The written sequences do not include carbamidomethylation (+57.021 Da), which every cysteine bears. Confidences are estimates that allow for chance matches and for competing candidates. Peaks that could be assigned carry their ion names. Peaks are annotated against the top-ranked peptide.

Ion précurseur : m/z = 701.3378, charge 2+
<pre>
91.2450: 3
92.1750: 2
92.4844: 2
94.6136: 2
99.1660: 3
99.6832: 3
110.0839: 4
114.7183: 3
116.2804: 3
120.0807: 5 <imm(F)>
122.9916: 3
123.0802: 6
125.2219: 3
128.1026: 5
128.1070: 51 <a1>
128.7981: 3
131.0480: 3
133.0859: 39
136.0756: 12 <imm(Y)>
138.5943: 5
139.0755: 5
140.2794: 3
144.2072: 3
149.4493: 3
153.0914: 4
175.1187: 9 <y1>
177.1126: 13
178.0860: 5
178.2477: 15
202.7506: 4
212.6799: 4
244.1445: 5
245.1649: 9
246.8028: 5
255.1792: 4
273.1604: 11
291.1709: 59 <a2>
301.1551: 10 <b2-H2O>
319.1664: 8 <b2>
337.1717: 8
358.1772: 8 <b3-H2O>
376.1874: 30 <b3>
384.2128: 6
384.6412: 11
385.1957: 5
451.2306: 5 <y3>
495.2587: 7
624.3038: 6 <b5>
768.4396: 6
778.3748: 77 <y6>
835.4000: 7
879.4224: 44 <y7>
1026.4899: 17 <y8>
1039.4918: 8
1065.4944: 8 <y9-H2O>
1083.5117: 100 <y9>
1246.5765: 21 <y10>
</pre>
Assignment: [Acetyl]-LYGFTPTEFER, 0.70 / another sequence or form, 0.30

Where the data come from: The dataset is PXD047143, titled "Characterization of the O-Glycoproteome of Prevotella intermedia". Biological source: Prevotella intermedia ATCC 25611 = DSM 20706. Cleavage enzyme: trypsin. MS used: Orbitrap Fusion Lumos.